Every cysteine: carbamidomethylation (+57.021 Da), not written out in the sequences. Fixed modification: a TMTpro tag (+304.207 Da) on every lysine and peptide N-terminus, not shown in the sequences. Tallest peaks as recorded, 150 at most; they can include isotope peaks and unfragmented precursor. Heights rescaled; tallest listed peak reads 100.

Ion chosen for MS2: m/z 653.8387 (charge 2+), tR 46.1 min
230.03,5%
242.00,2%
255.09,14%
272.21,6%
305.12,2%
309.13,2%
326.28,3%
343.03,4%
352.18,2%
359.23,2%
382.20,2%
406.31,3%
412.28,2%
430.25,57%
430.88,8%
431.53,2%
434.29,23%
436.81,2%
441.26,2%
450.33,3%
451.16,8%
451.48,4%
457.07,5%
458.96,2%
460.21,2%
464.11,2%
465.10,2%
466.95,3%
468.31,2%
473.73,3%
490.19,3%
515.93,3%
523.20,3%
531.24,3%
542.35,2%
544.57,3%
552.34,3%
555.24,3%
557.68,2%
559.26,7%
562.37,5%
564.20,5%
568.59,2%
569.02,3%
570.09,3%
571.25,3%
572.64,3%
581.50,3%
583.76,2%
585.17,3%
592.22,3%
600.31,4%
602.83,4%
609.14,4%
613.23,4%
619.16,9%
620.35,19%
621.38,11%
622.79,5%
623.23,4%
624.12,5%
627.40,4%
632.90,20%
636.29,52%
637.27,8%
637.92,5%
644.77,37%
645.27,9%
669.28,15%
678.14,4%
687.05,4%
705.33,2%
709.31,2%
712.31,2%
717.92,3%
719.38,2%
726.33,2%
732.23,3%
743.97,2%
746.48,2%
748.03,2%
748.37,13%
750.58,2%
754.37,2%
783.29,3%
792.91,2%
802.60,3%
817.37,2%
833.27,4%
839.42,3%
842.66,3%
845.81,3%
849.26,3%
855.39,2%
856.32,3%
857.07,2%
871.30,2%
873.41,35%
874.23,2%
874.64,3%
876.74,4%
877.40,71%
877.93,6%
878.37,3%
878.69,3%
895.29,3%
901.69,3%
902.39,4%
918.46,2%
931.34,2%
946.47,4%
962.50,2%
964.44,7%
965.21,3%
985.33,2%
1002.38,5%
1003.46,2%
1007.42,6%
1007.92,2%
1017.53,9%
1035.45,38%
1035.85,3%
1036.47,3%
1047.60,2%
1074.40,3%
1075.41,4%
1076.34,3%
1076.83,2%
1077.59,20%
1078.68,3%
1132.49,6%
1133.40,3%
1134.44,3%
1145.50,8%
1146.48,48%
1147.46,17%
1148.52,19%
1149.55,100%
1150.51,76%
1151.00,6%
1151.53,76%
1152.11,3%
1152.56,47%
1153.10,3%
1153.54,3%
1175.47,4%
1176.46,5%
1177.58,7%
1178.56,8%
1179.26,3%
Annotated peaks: 272.21 is y2; 430.25 is y4; 559.26 is y5; 873.41 is y7; 434.29 is b1; 620.35 is b2; 748.37 is b3; 877.40 is b4; 964.44 is b5; 1035.45 is b6; 1132.49 is b7; 255.09 is y2-NH3; 669.28 is y6-H2O; 946.47 is b5-H2O; 1017.53 is b6-H2O; 406.31 is a1; 644.77 is precursor-H2O^2+; 874.23 is y7 isotope; 1133.40 is b7 isotope
Call: EWQESAPR [99%]
Formula: C51[13C]7H88N14[15N]2O18
Mass error: -0.7 ppm
Intensity explained: 29%
Species: Streptomyces formicae
Measured neutral mass: 1305.663 Da

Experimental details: The analysed material came from Streptomyces formicae. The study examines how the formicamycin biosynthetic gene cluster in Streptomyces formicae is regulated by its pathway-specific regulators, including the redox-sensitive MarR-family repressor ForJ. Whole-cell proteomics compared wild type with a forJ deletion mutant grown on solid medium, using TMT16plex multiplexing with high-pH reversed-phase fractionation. Experimental condition: material: whole-cell biomass; medium: SFM agar; time: 5 days growth. Proteolysis: trypsin. Instrument: Orbitrap Eclipse, CID. Low-resolution MS/MS; allow 0.5 m/z on fragment masses.